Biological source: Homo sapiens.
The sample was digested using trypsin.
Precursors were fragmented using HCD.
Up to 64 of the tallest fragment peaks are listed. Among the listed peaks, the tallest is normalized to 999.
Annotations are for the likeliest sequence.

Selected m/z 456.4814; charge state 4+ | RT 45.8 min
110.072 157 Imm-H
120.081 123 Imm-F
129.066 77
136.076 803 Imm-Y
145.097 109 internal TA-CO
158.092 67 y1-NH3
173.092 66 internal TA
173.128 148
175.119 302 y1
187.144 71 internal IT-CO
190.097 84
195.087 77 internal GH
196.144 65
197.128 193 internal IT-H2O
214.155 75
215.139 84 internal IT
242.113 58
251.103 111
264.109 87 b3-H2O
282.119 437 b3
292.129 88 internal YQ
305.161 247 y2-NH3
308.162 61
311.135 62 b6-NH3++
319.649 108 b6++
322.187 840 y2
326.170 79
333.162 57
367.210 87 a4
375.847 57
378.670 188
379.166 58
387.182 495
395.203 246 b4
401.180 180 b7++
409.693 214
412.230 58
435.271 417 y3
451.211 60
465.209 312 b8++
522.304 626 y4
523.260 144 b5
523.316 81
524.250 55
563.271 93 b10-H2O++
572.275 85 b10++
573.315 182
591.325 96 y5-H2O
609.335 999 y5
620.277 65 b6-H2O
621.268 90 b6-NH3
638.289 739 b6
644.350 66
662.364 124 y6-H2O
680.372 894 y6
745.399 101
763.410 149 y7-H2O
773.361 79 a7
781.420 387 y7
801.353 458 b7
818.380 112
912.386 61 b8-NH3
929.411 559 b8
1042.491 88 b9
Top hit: SGHIQDYQITASSIFR
Probability correct: 0.99
Calculated monoisotopic mass: 1821.9010 Da; Source protein: EGF-like repeat and discoidin I-like domain-containing protein 3 (EDIL3, O43854); Organism: Homo sapiens; Measured neutral mass: 1821.896 Da; Residues whose order the peaks leave open: S1-H3